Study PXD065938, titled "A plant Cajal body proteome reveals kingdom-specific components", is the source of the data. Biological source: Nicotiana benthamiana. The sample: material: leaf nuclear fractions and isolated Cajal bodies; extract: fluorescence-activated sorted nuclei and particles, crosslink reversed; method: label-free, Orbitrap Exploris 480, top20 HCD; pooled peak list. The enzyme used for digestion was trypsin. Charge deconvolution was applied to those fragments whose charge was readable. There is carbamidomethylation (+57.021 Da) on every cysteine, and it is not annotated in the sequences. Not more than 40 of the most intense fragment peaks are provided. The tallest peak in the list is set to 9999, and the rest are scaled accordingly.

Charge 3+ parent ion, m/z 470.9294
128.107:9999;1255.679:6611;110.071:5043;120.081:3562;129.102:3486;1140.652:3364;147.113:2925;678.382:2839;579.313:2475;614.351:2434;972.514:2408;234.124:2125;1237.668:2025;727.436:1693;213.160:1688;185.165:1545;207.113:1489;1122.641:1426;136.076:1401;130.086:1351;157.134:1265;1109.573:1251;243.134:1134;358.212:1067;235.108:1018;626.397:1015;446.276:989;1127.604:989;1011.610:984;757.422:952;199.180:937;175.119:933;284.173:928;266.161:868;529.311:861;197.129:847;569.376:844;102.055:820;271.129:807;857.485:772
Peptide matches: {"[+42.0106]-LDELVRPYVHK": 0.75}
Ion assignments:
128.107:9999 "a1";1255.679:6611 "y10";110.071:5043 "immonium H";120.081:3562 "none";129.102:3486 "y1-H2O";1140.652:3364 "y9";147.113:2925 "y1";678.382:2839 "none";579.313:2475 "none";614.351:2434 "none";972.514:2408 "none";234.124:2125 "none";1237.668:2025 "y10-H2O";727.436:1693 "none";213.160:1688 "internal-LV";185.165:1545 "internal-LV-CO";207.113:1489 "none";1122.641:1426 "y9-H2O";136.076:1401 "immonium Y";130.086:1351 "y1-NH3";157.134:1265 "none";1109.573:1251 "none";243.134:1134 "a2";358.212:1067 "none";235.108:1018 "none";626.397:1015 "none";446.276:989 "none";1127.604:989 "b9";1011.610:984 "y8";757.422:952 "none";199.180:937 "none";175.119:933 "none";284.173:928 "y2";266.161:868 "y2-H2O";529.311:861 "none";197.129:847 "none";569.376:844 "none";102.055:820 "immonium E";271.129:807 "b2";857.485:772 "none"